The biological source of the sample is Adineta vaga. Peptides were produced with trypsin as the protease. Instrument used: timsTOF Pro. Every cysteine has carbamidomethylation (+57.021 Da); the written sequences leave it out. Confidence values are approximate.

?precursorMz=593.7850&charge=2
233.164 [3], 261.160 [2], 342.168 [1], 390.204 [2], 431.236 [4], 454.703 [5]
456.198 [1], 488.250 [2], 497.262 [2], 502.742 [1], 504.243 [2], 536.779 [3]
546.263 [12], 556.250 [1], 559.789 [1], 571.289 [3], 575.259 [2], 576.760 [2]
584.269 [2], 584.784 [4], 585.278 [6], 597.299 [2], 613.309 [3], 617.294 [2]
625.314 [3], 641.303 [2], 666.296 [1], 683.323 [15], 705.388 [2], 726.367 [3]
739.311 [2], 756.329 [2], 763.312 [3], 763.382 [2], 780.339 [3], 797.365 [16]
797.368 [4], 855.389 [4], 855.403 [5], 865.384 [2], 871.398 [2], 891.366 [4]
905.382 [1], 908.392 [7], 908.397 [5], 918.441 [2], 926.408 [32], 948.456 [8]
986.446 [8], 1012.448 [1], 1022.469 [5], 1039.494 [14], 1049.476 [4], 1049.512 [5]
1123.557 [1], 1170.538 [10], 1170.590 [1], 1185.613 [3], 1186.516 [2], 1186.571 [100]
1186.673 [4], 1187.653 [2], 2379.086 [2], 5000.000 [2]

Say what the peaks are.
431.236 -> y3 +QQR; 546.263 -> y4 +D; 683.323 -> y5 +H; 342.168 -> y5(2+); 797.365 -> y6 +N; 926.408 -> y7 +E; 1039.494 -> y8 +L; 261.160 -> b2 +FL; 390.204 -> b3 +E; 504.243 -> b4 +N; 641.303 -> b5 +H; 756.329 -> b6 +D; 1012.448 -> b8 +QQ; 666.296 -> y5-NH3; 780.339 -> y6-NH3; 908.397 -> y7-H2O; 454.703 -> y7-H2O(2+); 1022.469 -> y8-NH3; 739.311 -> b6-NH3; 233.164 -> a2; 613.309 -> a5; 584.784 -> p-H2O(2+)

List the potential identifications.
FLENHDQQR
Confidence in the match: very high